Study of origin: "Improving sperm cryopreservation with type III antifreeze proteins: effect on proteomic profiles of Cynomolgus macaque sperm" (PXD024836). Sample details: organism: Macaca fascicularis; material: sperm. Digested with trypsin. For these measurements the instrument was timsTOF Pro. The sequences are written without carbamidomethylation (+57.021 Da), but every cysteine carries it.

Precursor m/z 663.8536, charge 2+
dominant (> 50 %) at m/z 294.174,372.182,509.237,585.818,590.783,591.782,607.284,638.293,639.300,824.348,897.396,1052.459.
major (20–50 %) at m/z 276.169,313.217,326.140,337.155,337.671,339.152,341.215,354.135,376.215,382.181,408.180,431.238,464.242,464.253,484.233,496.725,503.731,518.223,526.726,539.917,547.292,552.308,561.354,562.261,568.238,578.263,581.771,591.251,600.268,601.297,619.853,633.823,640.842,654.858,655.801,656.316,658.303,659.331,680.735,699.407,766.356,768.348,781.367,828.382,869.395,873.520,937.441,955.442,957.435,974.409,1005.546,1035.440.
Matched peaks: none
Match: none found
Observed mass: 1325.693 Da